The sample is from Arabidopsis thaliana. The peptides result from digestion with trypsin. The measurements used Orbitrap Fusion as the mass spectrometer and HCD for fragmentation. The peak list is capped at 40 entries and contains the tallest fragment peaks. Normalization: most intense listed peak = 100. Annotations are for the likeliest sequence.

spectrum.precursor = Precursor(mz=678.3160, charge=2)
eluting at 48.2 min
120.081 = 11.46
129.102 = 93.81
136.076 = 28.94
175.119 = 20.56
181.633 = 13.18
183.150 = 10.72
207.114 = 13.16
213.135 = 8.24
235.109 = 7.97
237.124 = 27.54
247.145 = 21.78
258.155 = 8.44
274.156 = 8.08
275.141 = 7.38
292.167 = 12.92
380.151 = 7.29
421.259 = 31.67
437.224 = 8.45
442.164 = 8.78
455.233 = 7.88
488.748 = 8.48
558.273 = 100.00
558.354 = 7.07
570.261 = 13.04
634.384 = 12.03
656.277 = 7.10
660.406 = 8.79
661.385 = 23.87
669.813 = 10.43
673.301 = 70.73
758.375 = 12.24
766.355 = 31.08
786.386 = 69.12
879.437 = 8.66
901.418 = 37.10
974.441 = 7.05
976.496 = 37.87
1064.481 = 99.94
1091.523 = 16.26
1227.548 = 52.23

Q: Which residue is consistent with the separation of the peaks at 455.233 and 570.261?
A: Difference 115.028, in line with aspartate (D) (residue mass 115.027).

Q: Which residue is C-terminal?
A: R = arginine.

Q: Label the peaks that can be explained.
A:
mz,ion
175.12,y1
558.27,y4
673.30,y5
786.39,y6
901.42,y7
1064.48,y8
1227.55,y9
292.17,b2
455.23,b3
570.26,b4
656.28,y5-NH3
274.16,b2-H2O
275.14,b2-NH3
437.22,b3-H2O
669.81,prec-NH3++
442.16,internal YYD
136.08,immonium Y

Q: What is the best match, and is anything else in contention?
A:
  KYYDIDGYYR (99%)

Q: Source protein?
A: Nucleic acid-binding protein (MGN6.19, F4JXC2), residues 248 to 257; the same sequence is also encoded elsewhere (other genes: 3).